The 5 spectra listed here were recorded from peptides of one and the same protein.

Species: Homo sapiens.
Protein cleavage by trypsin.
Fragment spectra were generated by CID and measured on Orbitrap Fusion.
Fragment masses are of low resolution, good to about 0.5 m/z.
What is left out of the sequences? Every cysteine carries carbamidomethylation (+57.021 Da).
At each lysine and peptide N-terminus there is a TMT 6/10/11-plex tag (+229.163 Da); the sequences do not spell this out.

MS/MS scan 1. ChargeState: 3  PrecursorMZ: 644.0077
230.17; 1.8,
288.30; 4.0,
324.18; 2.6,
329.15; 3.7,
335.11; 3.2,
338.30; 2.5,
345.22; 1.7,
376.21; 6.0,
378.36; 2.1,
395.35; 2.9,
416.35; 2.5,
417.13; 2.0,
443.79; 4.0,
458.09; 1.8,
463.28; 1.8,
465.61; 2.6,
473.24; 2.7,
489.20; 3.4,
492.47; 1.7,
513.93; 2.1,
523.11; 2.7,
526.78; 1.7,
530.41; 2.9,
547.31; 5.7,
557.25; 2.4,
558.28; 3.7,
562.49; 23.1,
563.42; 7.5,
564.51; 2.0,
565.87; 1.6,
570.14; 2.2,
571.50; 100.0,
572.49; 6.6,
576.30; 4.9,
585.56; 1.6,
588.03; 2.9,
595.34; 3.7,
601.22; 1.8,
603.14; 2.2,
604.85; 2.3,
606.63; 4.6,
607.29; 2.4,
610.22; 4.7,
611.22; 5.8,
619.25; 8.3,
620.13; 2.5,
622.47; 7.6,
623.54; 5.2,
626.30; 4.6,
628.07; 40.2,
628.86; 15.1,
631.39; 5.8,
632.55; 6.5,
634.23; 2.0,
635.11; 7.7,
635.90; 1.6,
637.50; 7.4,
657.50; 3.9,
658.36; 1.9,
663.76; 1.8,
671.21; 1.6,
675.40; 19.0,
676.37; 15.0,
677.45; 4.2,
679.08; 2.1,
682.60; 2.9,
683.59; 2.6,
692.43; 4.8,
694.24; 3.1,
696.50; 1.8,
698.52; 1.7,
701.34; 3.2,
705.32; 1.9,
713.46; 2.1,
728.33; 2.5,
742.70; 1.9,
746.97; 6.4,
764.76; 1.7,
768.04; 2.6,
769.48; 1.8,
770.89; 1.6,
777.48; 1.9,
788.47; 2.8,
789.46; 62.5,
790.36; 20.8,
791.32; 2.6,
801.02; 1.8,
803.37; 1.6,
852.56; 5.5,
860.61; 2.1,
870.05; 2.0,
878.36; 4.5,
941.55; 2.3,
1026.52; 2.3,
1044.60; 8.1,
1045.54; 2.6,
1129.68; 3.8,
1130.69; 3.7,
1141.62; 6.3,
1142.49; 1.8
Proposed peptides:
#1 VCSVNPPSAIEMQLR 0.99
Peak annotations: 288.30 [y2], 416.35 [y3], 547.31 [y4], 676.37 [y5], 1044.60 [y9], 489.20 [b2], 576.30 [b3], 675.40 [b4], 628.07 [b10^2], 692.43 [b11^2], 558.28 [b3-H2O], 562.49 [b9-H2O^2 or y10-H2O^2], 571.50 [y10^2 or b9^2], 789.46 [y6 or b5], 677.45 [y5 iso1], 1045.54 [y9 iso1]

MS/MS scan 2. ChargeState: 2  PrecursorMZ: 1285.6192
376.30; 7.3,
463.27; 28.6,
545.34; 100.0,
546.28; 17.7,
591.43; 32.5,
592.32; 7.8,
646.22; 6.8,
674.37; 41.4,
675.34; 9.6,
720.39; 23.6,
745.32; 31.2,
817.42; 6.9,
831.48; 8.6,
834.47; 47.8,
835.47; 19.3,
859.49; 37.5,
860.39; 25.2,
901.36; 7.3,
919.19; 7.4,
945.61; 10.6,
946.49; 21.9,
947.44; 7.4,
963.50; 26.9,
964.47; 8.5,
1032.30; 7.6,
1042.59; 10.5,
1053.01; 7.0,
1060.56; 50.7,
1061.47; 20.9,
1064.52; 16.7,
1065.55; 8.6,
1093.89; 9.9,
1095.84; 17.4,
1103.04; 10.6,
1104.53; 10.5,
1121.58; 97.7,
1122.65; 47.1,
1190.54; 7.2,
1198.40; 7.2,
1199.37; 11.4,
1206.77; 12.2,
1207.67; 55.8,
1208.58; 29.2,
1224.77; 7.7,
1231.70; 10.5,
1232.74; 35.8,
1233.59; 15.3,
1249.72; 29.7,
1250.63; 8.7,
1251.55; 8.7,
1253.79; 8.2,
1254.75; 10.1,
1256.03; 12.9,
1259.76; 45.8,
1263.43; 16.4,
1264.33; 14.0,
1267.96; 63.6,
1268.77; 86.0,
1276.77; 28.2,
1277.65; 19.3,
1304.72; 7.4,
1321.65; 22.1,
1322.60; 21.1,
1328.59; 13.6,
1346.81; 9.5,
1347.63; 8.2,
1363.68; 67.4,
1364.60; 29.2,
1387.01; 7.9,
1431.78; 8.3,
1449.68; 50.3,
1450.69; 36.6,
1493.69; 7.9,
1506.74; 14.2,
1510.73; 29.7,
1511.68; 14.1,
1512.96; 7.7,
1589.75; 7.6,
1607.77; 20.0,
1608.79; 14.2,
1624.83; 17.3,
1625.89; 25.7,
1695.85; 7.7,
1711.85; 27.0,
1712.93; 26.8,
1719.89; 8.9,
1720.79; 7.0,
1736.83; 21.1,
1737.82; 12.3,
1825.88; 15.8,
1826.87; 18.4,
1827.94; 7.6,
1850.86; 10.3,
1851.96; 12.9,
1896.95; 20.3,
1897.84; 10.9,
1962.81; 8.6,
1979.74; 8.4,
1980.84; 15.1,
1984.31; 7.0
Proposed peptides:
#1 ISDEANSNFNQGTENEQSK 0.99
Peak annotations: 376.30 [y1], 463.27 [y2], 591.43 [y3], 720.39 [y4], 834.47 [y5], 963.50 [y6], 1064.52 [y7], 1121.58 [y8], 1249.72 [y9], 1363.68 [y10], 1510.73 [y11], 1624.83 [y12], 1711.85 [y13], 1825.88 [y14], 1896.95 [y15], 545.34 [b3], 674.37 [b4], 745.32 [b5], 859.49 [b6], 946.49 [b7], 1060.56 [b8], 1207.67 [b9], 1321.65 [b10], 1449.68 [b11], 1506.74 [b12], 1607.77 [b13], 1736.83 [b14], 1850.86 [b15], 817.42 [y5-NH3], 1104.53 [y8-NH3], 1493.69 [y11-NH3], 1042.59 [b8-H2O], 1190.54 [b9-NH3], 1304.72 [b10-NH3], 1431.78 [b11-H2O], 1589.75 [b13-H2O], 1962.81 [b16-NH3], 831.48 [a6], 1276.77 [prec-H2O^2], 546.28 [b3 iso1], 592.32 [y3 iso1], 675.34 [b4 iso1], 835.47 [y5 iso1], 860.39 [b6 iso1], 947.44 [b7 iso1], 964.47 [y6 iso1], 1061.47 [b8 iso1], 1065.55 [y7 iso1], 1122.65 [y8 iso1], 1208.58 [b9 iso1], 1250.63 [y9 iso1], 1322.60 [b10 iso1], 1364.60 [y10 iso1], 1450.69 [b11 iso1], 1511.68 [y11 iso1], 1608.79 [b13 iso1], 1712.93 [y13 iso1], 1737.82 [b14 iso1], 1826.87 [y14 iso1], 1851.96 [b15 iso1], 1897.84 [y15 iso1]

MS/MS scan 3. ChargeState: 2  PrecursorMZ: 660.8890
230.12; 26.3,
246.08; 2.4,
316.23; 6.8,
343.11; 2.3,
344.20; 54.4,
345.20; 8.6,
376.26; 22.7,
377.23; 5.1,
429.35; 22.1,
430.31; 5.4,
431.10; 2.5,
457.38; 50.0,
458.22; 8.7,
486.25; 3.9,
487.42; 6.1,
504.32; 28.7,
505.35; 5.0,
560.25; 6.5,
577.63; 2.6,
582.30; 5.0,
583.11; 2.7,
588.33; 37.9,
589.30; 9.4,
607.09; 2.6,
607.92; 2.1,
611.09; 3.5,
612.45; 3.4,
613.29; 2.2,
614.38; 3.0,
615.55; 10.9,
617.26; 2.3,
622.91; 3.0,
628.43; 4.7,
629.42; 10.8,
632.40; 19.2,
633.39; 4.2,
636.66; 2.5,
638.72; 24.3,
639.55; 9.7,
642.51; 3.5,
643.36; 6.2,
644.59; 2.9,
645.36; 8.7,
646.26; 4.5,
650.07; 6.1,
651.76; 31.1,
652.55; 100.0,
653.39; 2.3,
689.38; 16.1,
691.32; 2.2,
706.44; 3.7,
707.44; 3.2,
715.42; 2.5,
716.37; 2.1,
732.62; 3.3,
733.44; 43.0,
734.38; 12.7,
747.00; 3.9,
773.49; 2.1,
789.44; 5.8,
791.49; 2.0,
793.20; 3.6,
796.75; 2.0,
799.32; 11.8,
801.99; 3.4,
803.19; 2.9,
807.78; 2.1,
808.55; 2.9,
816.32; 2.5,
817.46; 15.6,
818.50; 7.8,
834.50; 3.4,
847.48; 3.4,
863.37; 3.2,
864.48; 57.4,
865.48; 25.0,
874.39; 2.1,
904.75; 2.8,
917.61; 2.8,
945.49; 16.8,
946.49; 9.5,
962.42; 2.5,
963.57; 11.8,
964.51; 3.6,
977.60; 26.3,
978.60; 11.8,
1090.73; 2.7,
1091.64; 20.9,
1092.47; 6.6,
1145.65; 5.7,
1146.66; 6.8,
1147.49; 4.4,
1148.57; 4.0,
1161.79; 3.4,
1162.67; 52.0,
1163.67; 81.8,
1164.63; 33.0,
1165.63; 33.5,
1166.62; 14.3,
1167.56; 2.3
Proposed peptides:
#1 NIMTQQK 0.99
Peak annotations: 376.26 [y1], 504.32 [y2], 632.40 [y3], 733.44 [y4], 864.48 [y5], 977.60 [y6], 344.20 [b1], 457.38 [b2], 588.33 [b3], 689.38 [b4], 817.46 [b5], 945.49 [b6], 614.38 [y3-H2O], 715.42 [y4-H2O], 847.48 [y5-NH3], 316.23 [a1], 429.35 [a2], 560.25 [a3], 789.44 [a5], 651.76 [prec-H2O^2], 377.23 [y1 iso1], 458.22 [b2 iso1], 505.35 [y2 iso1], 589.30 [b3 iso1], 633.39 [y3 iso1], 734.38 [y4 iso1], 818.50 [b5 iso1], 865.48 [y5 iso1], 946.49 [b6 iso1], 978.60 [y6 iso1]

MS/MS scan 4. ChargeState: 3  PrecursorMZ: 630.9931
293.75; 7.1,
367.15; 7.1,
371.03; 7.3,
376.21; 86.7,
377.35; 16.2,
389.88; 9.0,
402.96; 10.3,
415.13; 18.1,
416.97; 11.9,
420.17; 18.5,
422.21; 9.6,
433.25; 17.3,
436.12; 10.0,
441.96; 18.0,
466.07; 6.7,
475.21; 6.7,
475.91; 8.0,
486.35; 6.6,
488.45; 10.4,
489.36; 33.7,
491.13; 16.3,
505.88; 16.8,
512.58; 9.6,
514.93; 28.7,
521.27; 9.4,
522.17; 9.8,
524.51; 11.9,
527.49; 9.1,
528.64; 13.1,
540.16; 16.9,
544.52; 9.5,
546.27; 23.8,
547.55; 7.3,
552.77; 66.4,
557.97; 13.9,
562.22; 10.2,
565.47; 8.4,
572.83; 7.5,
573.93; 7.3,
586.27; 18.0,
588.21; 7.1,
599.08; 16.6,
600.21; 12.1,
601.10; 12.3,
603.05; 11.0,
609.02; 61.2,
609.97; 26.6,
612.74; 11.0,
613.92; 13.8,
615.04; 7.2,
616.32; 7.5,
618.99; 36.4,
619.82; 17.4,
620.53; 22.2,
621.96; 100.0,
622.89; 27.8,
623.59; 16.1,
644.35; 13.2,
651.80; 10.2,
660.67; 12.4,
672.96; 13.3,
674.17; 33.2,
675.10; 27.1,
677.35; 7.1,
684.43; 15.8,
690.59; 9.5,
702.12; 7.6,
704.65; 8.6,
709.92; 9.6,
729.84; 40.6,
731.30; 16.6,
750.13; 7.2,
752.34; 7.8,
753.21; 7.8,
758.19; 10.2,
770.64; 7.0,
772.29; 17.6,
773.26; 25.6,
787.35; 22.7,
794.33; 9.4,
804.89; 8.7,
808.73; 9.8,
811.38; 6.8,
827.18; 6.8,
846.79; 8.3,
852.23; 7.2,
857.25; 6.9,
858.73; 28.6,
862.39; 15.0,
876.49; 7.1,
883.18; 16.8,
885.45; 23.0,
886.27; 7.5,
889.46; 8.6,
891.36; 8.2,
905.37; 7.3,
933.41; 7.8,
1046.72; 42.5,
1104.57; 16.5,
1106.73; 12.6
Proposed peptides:
#1 M(+15.99)ELQDLELQLEER 0.99
Peak annotations: 433.25 [y3], 546.27 [y4], 674.17 [y5], 787.35 [y6], 572.83 [y9^2], 862.39 [b5], 488.45 [b6^2], 1104.57 [b7], 552.77 [b7^2], 609.02 [b8^2], 729.84 [b10^2], 794.33 [b11^2], 415.13 [y3-H2O]

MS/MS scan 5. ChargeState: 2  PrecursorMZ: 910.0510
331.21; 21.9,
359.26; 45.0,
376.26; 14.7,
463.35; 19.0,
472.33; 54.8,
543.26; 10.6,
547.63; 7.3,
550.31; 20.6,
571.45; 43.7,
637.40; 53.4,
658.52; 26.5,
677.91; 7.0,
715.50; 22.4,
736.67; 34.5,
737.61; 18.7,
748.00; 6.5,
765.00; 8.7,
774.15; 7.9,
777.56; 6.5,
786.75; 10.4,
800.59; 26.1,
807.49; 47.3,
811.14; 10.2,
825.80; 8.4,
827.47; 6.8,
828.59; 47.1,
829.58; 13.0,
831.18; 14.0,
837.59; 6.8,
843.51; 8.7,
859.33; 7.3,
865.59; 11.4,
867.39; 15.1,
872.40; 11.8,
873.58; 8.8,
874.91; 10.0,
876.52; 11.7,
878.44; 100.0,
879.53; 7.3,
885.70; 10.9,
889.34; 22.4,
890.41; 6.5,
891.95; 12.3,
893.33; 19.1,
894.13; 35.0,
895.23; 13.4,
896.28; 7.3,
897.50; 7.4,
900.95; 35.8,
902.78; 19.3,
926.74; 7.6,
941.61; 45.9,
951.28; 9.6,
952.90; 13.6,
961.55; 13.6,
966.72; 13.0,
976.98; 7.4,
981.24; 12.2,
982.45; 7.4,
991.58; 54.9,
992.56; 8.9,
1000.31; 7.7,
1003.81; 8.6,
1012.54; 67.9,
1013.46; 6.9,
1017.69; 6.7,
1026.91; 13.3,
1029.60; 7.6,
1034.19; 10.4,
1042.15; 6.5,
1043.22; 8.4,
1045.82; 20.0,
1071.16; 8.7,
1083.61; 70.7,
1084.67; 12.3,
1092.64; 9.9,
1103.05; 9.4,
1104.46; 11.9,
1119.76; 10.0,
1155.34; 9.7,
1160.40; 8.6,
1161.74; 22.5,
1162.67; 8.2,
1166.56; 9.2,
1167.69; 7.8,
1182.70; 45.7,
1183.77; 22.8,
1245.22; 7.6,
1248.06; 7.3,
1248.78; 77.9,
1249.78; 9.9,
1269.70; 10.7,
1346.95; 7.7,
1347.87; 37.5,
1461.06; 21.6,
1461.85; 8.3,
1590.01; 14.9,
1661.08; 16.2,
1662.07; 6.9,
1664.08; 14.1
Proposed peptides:
#1 EIVSGLLAAVSSSK 0.99
Peak annotations: 376.26 [y1], 463.35 [y2], 550.31 [y3], 637.40 [y4], 736.67 [y5], 807.49 [y6], 878.44 [y7], 991.58 [y8], 1161.74 [y10], 1248.78 [y11], 1347.87 [y12], 1461.06 [y13], 359.26 [b1], 472.33 [b2], 571.45 [b3], 658.52 [b4], 715.50 [b5], 828.59 [b6], 941.61 [b7], 1012.54 [b8], 1083.61 [b9], 1182.70 [b10], 1269.70 [b11], 331.21 [a1], 800.59 [a6], 900.95 [prec-H2O^2], 737.61 [y5 iso1], 829.58 [b6 iso1], 879.53 [y7 iso1], 992.56 [y8 iso1], 1013.46 [b8 iso1], 1084.67 [b9 iso1], 1162.67 [y10 iso1], 1183.77 [b10 iso1], 1249.78 [y11 iso1]

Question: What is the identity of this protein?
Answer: Protein ITPRID2 (ITPRID2, P28290).

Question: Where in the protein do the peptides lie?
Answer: ISDEANSNFNQGTENEQSK (379-397), NIMTQQK (458-464), VCSVNPPSAIEMQLR (900-914), MELQDLELQLEER (1013-1025), EIVSGLLAAVSSSK (1237-1250).

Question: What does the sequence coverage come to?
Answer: They cover 5% of the protein, 68 of its 1259 residues.